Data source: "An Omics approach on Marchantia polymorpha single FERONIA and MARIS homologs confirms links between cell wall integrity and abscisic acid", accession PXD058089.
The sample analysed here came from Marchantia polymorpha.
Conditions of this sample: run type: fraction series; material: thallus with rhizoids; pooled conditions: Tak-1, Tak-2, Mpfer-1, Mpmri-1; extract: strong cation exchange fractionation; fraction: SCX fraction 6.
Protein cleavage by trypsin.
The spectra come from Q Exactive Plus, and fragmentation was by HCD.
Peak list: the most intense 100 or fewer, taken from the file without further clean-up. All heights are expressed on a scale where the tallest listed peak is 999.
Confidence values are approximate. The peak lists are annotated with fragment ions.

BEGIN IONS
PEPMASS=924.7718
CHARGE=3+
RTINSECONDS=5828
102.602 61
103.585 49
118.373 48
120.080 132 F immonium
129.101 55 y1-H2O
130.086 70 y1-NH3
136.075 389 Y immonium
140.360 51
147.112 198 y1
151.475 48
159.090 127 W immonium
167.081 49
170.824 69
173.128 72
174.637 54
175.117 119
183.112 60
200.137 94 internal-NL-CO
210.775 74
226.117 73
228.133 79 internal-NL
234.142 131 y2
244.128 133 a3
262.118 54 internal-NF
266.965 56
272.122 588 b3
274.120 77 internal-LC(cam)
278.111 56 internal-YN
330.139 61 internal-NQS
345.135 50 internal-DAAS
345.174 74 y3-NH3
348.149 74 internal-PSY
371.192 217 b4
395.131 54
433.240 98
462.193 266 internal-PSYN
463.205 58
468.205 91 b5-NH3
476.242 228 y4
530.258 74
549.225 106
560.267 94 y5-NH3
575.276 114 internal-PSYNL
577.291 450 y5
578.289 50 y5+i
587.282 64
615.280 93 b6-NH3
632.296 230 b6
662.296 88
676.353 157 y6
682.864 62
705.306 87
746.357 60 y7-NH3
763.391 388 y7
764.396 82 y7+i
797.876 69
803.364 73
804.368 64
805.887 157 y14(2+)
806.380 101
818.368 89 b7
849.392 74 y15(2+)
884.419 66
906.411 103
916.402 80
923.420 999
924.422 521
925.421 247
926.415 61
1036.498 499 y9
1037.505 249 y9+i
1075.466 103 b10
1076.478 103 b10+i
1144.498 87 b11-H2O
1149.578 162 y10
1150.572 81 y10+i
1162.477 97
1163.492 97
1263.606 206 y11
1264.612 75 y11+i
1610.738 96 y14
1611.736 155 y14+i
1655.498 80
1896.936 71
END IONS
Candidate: DGVVNFWDAASPSYNLLC(cam)SVTNQSK
Posterior probability: 99%
Mods: carbamidomethylation on C18; Calculated monoisotopic mass: 2771.2861 Da; Error: +2.7 ppm; Share of listed intensity explained: 62%; From protein: V-SNARE coiled-coil homology domain-containing protein (AXG93_4776s1060, A0A176VS82); Position in protein: 522-546; Precursor neutral mass: 2771.294 Da; Order not shown by the fragments: D1-V3, N5-F6, D8-A10, P12-Y14, L17-C18, N22-Q23